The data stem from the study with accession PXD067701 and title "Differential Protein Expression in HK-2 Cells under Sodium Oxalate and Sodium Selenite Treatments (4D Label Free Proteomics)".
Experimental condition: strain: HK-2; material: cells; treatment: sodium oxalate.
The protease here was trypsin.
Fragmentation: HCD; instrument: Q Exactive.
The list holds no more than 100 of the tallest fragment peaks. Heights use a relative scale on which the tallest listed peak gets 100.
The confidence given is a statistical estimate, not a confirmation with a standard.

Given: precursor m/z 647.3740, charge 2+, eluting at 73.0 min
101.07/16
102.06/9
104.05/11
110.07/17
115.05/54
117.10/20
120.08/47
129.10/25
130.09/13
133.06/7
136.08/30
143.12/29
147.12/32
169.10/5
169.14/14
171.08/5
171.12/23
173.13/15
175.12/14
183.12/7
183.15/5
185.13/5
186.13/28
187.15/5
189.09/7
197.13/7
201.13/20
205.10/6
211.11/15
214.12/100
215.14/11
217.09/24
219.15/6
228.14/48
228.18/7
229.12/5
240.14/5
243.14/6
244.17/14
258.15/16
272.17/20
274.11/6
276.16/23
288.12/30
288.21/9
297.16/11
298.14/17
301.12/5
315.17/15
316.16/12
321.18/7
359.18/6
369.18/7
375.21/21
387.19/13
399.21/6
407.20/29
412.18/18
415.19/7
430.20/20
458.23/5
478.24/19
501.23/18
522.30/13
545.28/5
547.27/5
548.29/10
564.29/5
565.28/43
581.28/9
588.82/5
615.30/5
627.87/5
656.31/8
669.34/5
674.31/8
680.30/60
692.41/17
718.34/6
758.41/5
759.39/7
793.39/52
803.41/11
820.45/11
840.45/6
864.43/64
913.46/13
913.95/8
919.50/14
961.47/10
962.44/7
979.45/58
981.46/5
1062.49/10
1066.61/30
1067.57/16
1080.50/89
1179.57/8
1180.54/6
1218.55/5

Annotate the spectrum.
147.12: y1+ +K, 276.16: y2+ +E, 522.30: y4+ +FV, 692.41: y6+ +GI, 820.45: y7+ +Q, 1066.61: y9+ +FV, 228.14: b2+ +VQ, 375.21: b3+ +F, 919.50: b8+, 129.10: y1-H2O+, 130.09: y1-NH3+, 258.15: y2-H2O+, 588.82: y10-H2O++, 211.11: b2-NH3+, 101.07: immonium Q, 102.06: immonium E, 120.08: immonium F

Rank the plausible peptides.
1) VQFVQGIFVEK, secure